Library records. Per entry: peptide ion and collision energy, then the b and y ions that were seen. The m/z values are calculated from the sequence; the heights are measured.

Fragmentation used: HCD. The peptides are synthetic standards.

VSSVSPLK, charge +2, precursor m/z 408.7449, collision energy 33
- (147.113) 380 [y1]
- (187.108) 250 [b2]
- (260.197) 130 [y2]
- (274.140) 60 [b3]
- (357.250) 929 [y3]
- (444.282) 539 [y4]
- (543.350) 120 [y5]
- (630.382) 579 [y6]
- (717.414) 999 [y7]

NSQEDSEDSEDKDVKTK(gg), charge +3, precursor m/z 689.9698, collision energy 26
- (202.082) 210 [b2]
- (261.156) 20 [y1]
- (330.141) 110 [b3]
- (362.203) 70 [y2]
- (416.748) 20 [y6^2]
- (459.183) 90 [b4]
- (474.261) 30 [y7^2]
- (490.298) 40 [y3]
- (574.210) 20 [b5]
- (582.299) 80 [y9^2]
- (589.367) 70 [y4]
- (639.812) 90 [y10^2]
- (704.334) 50 [y11^2]
- (747.850) 210 [y12^2]
- (805.363) 599 [y13^2]
- (832.489) 20 [y6]
- (869.884) 999 [y14^2]
- (933.914) 589 [y15^2]
- (947.516) 30 [y7]
- (977.430) 140 [y16^2]

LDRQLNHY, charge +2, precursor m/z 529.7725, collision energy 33
- (182.081) 80 [y1]
- (229.118) 10 [b2]
- (319.140) 280 [y2]
- (370.706) 40 [b6^2]
- (385.219) 70 [b3]
- (415.717) 120 [y6^2]
- (433.183) 50 [y3]
- (439.236) 330 [b7^2]
- (473.230) 40 [y7^2]
- (513.278) 60 [b4]
- (626.362) 150 [b5]
- (674.326) 10 [y5]
- (740.405) 999 [b6]
- (877.464) 100 [b7]
- (945.454) 30 [y7]

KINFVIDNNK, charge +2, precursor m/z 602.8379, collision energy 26
- (147.113) 110 [y1]
- (242.186) 170 [b2]
- (261.156) 90 [y2]
- (356.229) 70 [b3]
- (375.199) 370 [y3]
- (490.226) 220 [y4]
- (503.298) 90 [b4]
- (529.785) 20 [b9^2]
- (602.366) 470 [b5]
- (702.378) 320 [y6]
- (715.450) 210 [b6]
- (830.477) 250 [b7]
- (849.446) 260 [y7]
- (944.520) 70 [b8]
- (963.489) 999 [y8]
- (1058.563) 100 [b9]
- (1076.573) 529 [y9]

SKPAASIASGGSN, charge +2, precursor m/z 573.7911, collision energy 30
- (133.061) 999 [y1]
- (220.093) 500 [y2]
- (277.114) 160 [y3]
- (313.187) 240 [b3]
- (334.136) 220 [y4]
- (384.224) 110 [b4]
- (421.168) 480 [y5]
- (435.738) 90 [b10^2]
- (455.261) 250 [b5]
- (492.205) 310 [y6]
- (507.764) 230 [b12^2]
- (542.293) 300 [b6]
- (655.377) 539 [b7]
- (726.414) 450 [b8]
- (813.446) 260 [b9]
- (870.468) 130 [b10]
- (927.489) 280 [b11]
- (1014.521) 260 [b12]